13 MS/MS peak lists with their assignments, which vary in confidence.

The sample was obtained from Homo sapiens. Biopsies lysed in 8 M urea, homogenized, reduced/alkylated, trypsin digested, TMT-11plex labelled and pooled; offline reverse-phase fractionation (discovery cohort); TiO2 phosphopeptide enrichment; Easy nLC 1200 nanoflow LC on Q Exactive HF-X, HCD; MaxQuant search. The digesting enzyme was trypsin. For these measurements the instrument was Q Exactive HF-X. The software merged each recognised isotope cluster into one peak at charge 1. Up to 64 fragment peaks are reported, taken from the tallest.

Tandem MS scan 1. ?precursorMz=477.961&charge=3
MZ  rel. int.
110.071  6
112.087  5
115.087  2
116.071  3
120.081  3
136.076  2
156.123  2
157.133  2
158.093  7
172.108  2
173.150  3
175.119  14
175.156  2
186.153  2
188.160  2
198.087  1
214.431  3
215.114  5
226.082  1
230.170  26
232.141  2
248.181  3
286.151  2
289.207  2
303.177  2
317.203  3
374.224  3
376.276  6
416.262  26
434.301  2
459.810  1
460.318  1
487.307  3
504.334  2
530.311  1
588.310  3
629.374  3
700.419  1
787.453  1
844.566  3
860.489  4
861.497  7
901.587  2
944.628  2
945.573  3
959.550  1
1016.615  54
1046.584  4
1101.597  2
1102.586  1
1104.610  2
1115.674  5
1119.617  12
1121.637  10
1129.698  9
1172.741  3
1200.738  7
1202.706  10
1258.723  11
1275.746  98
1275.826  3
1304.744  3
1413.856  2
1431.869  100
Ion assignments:
| m/z | ion |
|---|---|
| 112.087 | R-NH3 immonium |
| 158.093 | y1-NH3 |
| 175.119 | y1 |
| 215.114 | y2-NH3 |
| 230.170 | intact tag |
| 232.141 | y2 |
| 286.151 | y3-NH3 |
| 289.207 | a1 |
| 303.177 | y3 |
| 317.203 | b1 |
| 374.224 | b2 |
| 416.262 | y4 |
| 487.307 | b3 |
| 530.311 | int(K(tmt)GD) |
| 588.310 | y6 |
| 844.566 | b4 |
| 901.587 | b5 |
| 945.573 | y7 |
| 1016.615 | b6 |
| 1115.674 | y9 |
| 1129.698 | b7 |
| 1172.741 | a8 |
| 1200.738 | b8 |
| 1431.869 | precursor |
Leading candidate: (tmt)-SGLK(tmt)GDLAGR, probability 99%
Mods: a TMT 6/10/11-plex tag on the N-terminus and a TMT 6/10/11-plex tag on K4 | Cleavages seen: 9 of 9 | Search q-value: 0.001 | Peptide ends: one end was not made by the enzyme

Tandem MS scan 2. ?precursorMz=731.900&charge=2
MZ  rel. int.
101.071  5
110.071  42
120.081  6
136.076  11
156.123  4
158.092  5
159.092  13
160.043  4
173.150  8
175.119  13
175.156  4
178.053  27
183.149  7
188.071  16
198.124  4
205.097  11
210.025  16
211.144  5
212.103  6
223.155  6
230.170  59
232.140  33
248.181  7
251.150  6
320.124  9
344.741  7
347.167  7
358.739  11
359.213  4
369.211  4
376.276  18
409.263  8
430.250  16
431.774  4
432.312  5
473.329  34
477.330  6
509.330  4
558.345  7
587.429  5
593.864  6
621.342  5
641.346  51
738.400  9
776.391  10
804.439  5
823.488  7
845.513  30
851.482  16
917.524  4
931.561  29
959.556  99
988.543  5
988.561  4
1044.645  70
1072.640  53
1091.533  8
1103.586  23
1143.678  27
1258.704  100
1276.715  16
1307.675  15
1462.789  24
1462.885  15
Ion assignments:
| m/z | ion |
|---|---|
| 159.092 | W immonium |
| 205.097 | y1 |
| 230.170 | intact tag |
| 320.124 | y2 |
| 587.429 | b1 |
| 621.342 | b7-NH3^2 |
| 845.513 | b3 |
| 931.561 | a4 |
| 959.556 | b4 |
| 1044.645 | a5 |
| 1072.640 | b5 |
| 1143.678 | b6 |
| 1258.704 | b7 |
| 1462.789 | precursor |
Leading candidate: (tmt)-K(tmt)EENLADW, probability 98%
Mods: a TMT 6/10/11-plex tag on the N-terminus and a TMT 6/10/11-plex tag on K1 | Cleavages seen: 6 of 7 | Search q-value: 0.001 | Peptide ends: one end was not made by the enzyme

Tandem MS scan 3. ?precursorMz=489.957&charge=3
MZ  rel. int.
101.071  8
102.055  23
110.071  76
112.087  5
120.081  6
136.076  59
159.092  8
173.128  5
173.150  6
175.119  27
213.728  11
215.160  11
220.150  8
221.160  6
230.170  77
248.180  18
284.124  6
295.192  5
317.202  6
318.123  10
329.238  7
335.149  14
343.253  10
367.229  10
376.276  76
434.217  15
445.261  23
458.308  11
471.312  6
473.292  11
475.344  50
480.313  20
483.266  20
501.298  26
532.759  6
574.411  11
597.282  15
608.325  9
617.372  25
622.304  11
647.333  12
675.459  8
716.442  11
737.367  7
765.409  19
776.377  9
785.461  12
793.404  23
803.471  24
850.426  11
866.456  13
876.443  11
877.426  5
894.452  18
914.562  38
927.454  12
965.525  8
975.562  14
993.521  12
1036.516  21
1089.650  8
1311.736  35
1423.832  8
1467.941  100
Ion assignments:
| m/z | ion |
|---|---|
| 102.055 | E immonium |
| 112.087 | R-NH3 immonium |
| 136.076 | Y immonium |
| 230.170 | intact tag |
| 376.276 | y1 |
| 475.344 | y2 |
| 501.298 | b2 |
| 574.411 | y3 |
| 647.333 | b3-NH3 |
| 675.459 | y4 |
| 765.409 | a4 |
| 776.377 | b4-NH3 |
| 793.404 | b4 |
| 866.456 | a5 |
| 876.443 | b5-H2O |
| 877.426 | b5-NH3 |
| 894.452 | b5 |
| 965.525 | a6 |
| 993.521 | b6 |
Leading candidate: (tmt)-RDYETVVK(tmt), probability 99%
Mods: a TMT 6/10/11-plex tag on the N-terminus and a TMT 6/10/11-plex tag on K8 | Cleavages seen: 5 of 7 | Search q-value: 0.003 | Peptide ends: one end was not made by the enzyme

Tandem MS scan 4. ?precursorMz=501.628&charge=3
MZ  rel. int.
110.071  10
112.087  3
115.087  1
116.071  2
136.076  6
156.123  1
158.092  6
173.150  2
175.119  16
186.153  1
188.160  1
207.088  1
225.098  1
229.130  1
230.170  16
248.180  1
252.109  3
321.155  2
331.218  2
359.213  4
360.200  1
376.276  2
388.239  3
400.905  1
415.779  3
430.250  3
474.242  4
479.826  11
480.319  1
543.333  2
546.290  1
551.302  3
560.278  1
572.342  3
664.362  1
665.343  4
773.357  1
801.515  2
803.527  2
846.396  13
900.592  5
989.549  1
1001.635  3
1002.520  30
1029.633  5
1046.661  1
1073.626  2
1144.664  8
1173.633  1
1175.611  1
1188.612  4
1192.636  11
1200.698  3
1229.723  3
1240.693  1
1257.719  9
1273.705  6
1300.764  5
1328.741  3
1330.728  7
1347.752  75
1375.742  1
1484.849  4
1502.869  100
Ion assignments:
| m/z | ion |
|---|---|
| 112.087 | R-NH3 immonium |
| 158.092 | y1-NH3 |
| 175.119 | y1 |
| 229.130 | y2-NH3 |
| 230.170 | intact tag |
| 331.218 | a1 |
| 359.213 | b1 |
| 360.200 | y4 |
| 430.250 | b2 |
| 474.242 | y5 |
| 543.333 | b3 |
| 572.342 | b6^2 |
| 900.592 | b4 |
| 1001.635 | a5 |
| 1029.633 | b5 |
| 1073.626 | y8 |
| 1144.664 | y9 |
| 1200.698 | b7 |
| 1229.723 | a8 |
| 1240.693 | b8-NH3 |
| 1257.719 | b8 |
| 1502.869 | precursor |
Leading candidate: (tmt)-EALK(tmt)ENGGAR, probability 99%
Mods: a TMT 6/10/11-plex tag on the N-terminus and a TMT 6/10/11-plex tag on K4 | Cleavages seen: 9 of 9 | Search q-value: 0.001 | Peptide ends: one end was not made by the enzyme

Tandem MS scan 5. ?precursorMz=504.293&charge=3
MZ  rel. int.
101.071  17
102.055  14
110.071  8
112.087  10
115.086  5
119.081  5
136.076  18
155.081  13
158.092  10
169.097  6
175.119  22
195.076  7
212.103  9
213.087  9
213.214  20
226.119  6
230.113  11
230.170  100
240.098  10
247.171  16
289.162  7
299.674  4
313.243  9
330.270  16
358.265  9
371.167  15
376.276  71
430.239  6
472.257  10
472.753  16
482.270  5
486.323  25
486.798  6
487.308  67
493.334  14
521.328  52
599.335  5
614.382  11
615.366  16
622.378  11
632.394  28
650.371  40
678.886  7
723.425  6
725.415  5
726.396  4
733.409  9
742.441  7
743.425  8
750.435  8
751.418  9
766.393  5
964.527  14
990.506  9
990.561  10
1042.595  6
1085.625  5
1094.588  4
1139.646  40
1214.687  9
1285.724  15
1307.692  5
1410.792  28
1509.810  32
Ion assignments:
| m/z | ion |
|---|---|
| 101.071 | Q immonium |
| 102.055 | E immonium |
| 136.076 | Y immonium |
| 230.170 | intact tag |
| 330.270 | a1 |
| 358.265 | y1-H2O |
| 376.276 | y1 |
| 486.323 | y2-H2O |
| 487.308 | y2-NH3 |
| 493.334 | a2 |
| 521.328 | b2 |
| 614.382 | y3-H2O |
| 615.366 | y3-NH3 |
| 622.378 | a3 |
| 632.394 | y3 |
| 650.371 | b3 |
| 723.425 | a4 |
| 733.409 | b4-H2O |
| 742.441 | y4-H2O |
| 743.425 | y4-NH3 |
| 751.418 | b4 |
| 990.506 | b6-NH3 |
Leading candidate: K(tmt)YETQQQK(tmt), probability 85%
Mods: a TMT 6/10/11-plex tag on K1 and a TMT 6/10/11-plex tag on K8 | Cleavages seen: 5 of 7 | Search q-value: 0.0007

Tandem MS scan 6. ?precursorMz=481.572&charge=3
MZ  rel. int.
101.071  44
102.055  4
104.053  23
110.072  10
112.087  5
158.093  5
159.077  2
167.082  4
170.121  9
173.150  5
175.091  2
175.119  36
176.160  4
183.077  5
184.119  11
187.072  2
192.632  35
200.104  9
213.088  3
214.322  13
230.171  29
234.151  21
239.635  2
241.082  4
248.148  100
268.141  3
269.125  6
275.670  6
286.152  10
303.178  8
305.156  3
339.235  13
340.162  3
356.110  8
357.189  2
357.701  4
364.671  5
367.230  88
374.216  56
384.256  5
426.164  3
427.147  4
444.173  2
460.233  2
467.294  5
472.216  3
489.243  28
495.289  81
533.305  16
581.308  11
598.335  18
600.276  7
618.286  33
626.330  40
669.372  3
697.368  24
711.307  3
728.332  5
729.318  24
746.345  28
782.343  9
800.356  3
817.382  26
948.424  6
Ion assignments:
| m/z | ion |
|---|---|
| 101.071 | Q immonium |
| 102.055 | E immonium |
| 104.053 | M immonium |
| 110.072 | H immonium |
| 112.087 | R-NH3 immonium |
| 158.093 | y1-NH3 |
| 159.077 | int(DA-CO) |
| 175.119 | y1 |
| 184.119 | b1^2 |
| 187.072 | int(DA) |
| 200.104 | int(AQ) |
| 230.171 | intact tag |
| 239.635 | b2-NH3^2 |
| 248.148 | b2^2 |
| 286.152 | y2-NH3 |
| 303.178 | y2 |
| 305.156 | b3-NH3^2 |
| 339.235 | a1 |
| 357.189 | y3-NH3 |
| 364.671 | y6-H2O^2 |
| 367.230 | b1 |
| 374.216 | y3 |
| 444.173 | int(AQED) |
| 467.294 | a2 |
| 472.216 | y4-NH3 |
| 489.243 | y4 |
| 495.289 | b2 |
| 598.335 | a3 |
| 600.276 | y5-H2O |
| 618.286 | y5 |
| 626.330 | b3 |
| 669.372 | a4 |
| 697.368 | b4 |
| 728.332 | y6-H2O |
| 729.318 | y6-NH3 |
| 746.345 | y6 |
| 800.356 | y7-NH3 |
| 817.382 | y7 |
| 948.424 | y8 |
Leading candidate: (tmt)-HQMAQEDAQR, probability 99%
Mods: a TMT 6/10/11-plex tag on the N-terminus | Cleavages seen: 9 of 9 | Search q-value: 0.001 | Peptide ends: one end was not made by the enzyme

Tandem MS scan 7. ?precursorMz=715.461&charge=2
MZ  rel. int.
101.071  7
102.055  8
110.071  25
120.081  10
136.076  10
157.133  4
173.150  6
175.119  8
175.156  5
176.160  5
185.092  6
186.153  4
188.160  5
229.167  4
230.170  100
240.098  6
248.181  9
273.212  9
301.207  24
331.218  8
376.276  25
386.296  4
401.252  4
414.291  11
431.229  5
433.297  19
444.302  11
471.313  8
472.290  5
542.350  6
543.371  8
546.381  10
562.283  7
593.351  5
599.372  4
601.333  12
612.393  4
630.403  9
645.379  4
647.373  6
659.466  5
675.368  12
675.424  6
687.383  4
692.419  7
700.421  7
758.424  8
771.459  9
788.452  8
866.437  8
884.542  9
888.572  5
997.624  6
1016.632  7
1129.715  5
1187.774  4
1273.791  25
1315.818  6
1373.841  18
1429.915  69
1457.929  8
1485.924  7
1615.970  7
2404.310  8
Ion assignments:
| m/z | ion |
|---|---|
| 102.055 | a1 |
| 230.170 | intact tag |
| 376.276 | y1 |
| 433.297 | y2 |
| 546.381 | y3 |
| 659.466 | y4 |
| 700.421 | b4 |
| 771.459 | b5 |
| 884.542 | b6 |
| 997.624 | b7 |
| 1429.915 | precursor |
Leading candidate: ENK(tmt)VAIIGK(tmt), probability 80%

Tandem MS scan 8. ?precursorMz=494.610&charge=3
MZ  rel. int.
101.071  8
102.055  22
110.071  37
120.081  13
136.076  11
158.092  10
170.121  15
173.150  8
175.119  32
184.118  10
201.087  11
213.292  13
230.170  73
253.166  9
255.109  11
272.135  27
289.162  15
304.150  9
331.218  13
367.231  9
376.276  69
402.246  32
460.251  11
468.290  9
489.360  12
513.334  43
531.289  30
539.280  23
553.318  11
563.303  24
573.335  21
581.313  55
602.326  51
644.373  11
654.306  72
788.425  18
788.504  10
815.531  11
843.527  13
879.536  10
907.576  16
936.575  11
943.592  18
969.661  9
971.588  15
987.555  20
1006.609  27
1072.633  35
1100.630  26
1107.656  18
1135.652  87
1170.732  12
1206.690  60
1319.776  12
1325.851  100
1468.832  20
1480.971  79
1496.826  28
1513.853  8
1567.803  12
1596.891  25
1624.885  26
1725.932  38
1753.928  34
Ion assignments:
| m/z | ion |
|---|---|
| 102.055 | y1-H2O |
| 136.076 | Y immonium |
| 230.170 | intact tag |
| 304.150 | y3 |
| 331.218 | b1 |
| 460.251 | y4 |
| 553.318 | a3 |
| 563.303 | b3-H2O |
| 573.335 | y5 |
| 581.313 | b3 |
| 644.373 | y6 |
| 788.425 | y8 |
Leading candidate: (tmt)-TYSLGSALRPST, probability 90%
Mods: a TMT 6/10/11-plex tag on the N-terminus | Cleavages seen: 7 of 11 | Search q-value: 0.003 | Peptide ends: one end was not made by the enzyme

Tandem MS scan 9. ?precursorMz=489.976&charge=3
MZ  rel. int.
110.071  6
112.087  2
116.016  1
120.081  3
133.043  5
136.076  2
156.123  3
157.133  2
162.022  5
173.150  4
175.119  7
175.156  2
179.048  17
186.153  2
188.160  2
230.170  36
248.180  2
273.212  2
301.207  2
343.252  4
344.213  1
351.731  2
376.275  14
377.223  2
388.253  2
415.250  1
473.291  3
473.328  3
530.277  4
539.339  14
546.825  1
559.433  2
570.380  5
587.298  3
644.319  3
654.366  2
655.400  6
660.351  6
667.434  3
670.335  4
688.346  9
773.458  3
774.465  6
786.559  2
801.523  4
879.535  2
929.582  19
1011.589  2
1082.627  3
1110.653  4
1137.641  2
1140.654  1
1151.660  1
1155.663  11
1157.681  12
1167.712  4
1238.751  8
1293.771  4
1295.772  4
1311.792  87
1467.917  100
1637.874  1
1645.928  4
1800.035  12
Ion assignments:
| m/z | ion |
|---|---|
| 136.076 | Y immonium |
| 230.170 | intact tag |
| 273.212 | a1 |
| 301.207 | b1 |
| 376.275 | y1 |
| 377.223 | y4^2 |
| 539.339 | y2 |
| 546.825 | b6^2 |
| 654.366 | y3 |
| 929.582 | b5 |
| 1167.712 | y6 |
| 1467.917 | precursor |
Leading candidate: (tmt)-AGK(tmt)VDYK(tmt), probability 80%

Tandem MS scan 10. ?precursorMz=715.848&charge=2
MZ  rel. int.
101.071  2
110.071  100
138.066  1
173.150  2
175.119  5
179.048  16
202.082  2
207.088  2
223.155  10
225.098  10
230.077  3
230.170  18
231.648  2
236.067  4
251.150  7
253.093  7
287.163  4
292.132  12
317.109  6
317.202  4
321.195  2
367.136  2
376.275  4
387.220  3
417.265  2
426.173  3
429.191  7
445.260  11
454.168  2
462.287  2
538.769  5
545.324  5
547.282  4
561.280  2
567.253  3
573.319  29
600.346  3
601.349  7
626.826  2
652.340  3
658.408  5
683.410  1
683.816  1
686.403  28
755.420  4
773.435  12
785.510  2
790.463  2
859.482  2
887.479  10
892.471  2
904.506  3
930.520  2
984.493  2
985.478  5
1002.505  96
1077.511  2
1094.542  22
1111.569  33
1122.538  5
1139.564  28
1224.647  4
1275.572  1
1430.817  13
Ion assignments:
| m/z | ion |
|---|---|
| 101.071 | Q immonium |
| 110.071 | H immonium |
| 179.048 | y1 |
| 202.082 | int(SN) |
| 223.155 | int(HI-CO) |
| 225.098 | int(DH-CO) |
| 230.077 | int(ND) |
| 230.170 | intact tag |
| 251.150 | int(HI) |
| 253.093 | int(DH) |
| 292.132 | y2 |
| 317.109 | int(SND) |
| 317.202 | b1 |
| 367.136 | int(NDH) |
| 417.265 | a2 |
| 429.191 | y3 |
| 445.260 | b2 |
| 454.168 | int(SNDH) |
| 545.324 | a3 |
| 561.280 | b8-H2O^2 |
| 573.319 | b3 |
| 626.826 | b9^2 |
| 658.408 | a4 |
| 686.403 | b4 |
| 755.420 | b5-H2O |
| 773.435 | b5 |
| 859.482 | a6 |
| 887.479 | b6 |
| 984.493 | b7-H2O |
| 985.478 | b7-NH3 |
| 1002.505 | b7 |
| 1111.569 | a8 |
| 1122.538 | b8-NH3 |
| 1139.564 | b8 |
Leading candidate: (tmt)-SQQLSNDHIC(cam), probability 99%
Mods: a TMT 6/10/11-plex tag on the N-terminus and carbamidomethylation on C10 | Cleavages seen: 9 of 9 | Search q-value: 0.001 | Peptide ends: one end was not made by the enzyme

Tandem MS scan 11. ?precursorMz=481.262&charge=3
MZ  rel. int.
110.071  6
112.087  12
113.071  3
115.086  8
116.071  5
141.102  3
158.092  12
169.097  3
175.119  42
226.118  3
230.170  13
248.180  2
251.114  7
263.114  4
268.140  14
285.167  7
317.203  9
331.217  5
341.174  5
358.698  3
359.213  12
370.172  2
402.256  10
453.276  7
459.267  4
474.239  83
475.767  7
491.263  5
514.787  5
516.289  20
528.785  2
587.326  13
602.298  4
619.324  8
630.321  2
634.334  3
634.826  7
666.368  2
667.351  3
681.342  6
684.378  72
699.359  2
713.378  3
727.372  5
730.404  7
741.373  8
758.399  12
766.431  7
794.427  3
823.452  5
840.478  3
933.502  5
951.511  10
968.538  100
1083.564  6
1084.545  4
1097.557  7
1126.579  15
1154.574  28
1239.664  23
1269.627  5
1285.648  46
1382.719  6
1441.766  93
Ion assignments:
| m/z | ion |
|---|---|
| 112.087 | R-NH3 immonium |
| 141.102 | int(PA-CO) |
| 158.092 | y1-NH3 |
| 169.097 | int(PA) |
| 175.119 | y1 |
| 226.118 | int(PAG) |
| 230.170 | intact tag |
| 285.167 | int(QR) |
| 331.217 | a1 |
| 359.213 | b1 |
| 459.267 | y5 |
| 474.239 | b2 |
| 516.289 | y6 |
| 587.326 | y7 |
| 602.298 | b3 |
| 634.334 | b11^2 |
| 667.351 | y8-NH3 |
| 684.378 | y8 |
| 730.404 | a4 |
| 741.373 | b4-NH3 |
| 758.399 | b4 |
| 823.452 | y9-NH3 |
| 840.478 | y9 |
| 951.511 | y10-NH3 |
| 968.538 | y10 |
| 1083.564 | y11 |
| 1097.557 | b9 |
| 1126.579 | a10 |
| 1154.574 | b10 |
| 1441.766 | precursor |
Leading candidate: (tmt)-EDQRPAGGGGLR, probability 99%
Mods: a TMT 6/10/11-plex tag on the N-terminus | Cleavages seen: 10 of 11 | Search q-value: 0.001 | Peptide ends: one end was not made by the enzyme

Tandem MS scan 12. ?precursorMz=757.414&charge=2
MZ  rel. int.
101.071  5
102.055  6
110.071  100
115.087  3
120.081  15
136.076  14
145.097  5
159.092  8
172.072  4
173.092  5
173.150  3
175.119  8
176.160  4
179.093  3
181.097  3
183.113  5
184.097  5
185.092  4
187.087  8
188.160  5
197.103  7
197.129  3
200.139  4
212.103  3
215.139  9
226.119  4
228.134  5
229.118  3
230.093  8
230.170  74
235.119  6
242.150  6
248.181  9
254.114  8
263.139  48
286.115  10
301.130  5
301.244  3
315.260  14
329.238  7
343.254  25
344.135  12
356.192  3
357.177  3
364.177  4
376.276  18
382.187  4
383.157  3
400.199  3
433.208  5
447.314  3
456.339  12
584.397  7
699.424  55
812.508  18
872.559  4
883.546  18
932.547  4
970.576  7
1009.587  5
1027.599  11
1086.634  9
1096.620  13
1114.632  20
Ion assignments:
| m/z | ion |
|---|---|
| 101.071 | Q immonium |
| 110.071 | H immonium |
| 120.081 | F immonium |
| 229.118 | int(DI) |
| 230.170 | intact tag |
| 235.119 | int(HP) |
| 242.150 | int(LQ) |
| 263.139 | y2 |
| 315.260 | a1 |
| 343.254 | b1 |
| 357.177 | int(LQD) |
| 382.187 | y3-H2O |
| 400.199 | y3 |
| 456.339 | b2 |
| 584.397 | b3 |
| 699.424 | b4 |
| 812.508 | b5 |
| 883.546 | b6 |
| 970.576 | b7 |
| 1009.587 | b8-H2O |
| 1027.599 | b8 |
| 1086.634 | a9 |
| 1096.620 | b9-H2O |
| 1114.632 | b9 |
Leading candidate: (tmt)-ILQDIASGSHPF, probability 99%
Mods: a TMT 6/10/11-plex tag on the N-terminus | Cleavages seen: 10 of 11 | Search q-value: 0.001 | Peptide ends: one end was not made by the enzyme

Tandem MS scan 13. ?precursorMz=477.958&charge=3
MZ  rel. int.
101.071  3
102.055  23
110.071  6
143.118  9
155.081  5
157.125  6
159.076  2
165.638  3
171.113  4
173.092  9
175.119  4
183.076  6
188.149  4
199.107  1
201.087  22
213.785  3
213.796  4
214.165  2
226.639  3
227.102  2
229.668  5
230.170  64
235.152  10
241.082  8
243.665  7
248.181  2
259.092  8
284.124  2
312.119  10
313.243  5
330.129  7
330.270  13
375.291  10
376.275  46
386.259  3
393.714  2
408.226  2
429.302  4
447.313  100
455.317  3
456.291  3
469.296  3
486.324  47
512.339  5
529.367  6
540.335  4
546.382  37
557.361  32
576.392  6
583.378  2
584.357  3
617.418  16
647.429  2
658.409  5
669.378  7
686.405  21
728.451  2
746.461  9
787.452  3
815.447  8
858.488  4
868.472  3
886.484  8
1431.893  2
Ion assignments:
| m/z | ion |
|---|---|
| 101.071 | Q immonium |
| 102.055 | E immonium |
| 143.118 | int(AV-CO) |
| 171.113 | int(AV) |
| 173.092 | int(AE-CO) |
| 183.076 | int(AE-H2O) |
| 201.087 | int(AE) |
| 230.170 | intact tag |
| 235.152 | b2-NH3^2 |
| 241.082 | int(EE-H2O) |
| 243.665 | b2^2 |
| 259.092 | int(EE) |
| 312.119 | int(AEE-H2O) |
| 330.129 | int(AEE) |
| 330.270 | a1 |
| 376.275 | y1 |
| 408.226 | b5^2 |
| 429.302 | y2-H2O |
| 447.313 | y2 |
| 469.296 | b2-NH3 |
| 486.324 | b2 |
| 529.367 | a3 |
| 540.335 | b3-NH3 |
| 546.382 | y3 |
| 557.361 | b3 |
| 617.418 | y4 |
| 658.409 | a4 |
| 669.378 | b4-NH3 |
| 686.405 | b4 |
| 728.451 | y5-H2O |
| 746.461 | y5 |
| 787.452 | a5 |
| 815.447 | b5 |
| 858.488 | a6 |
| 868.472 | b6-H2O |
| 886.484 | b6 |
Leading candidate: K(tmt)QAEEAVAK(tmt), probability 65%; (tmt)-KQAEEAVAK(tmt), probability 30%
The site of the modification is ambiguous.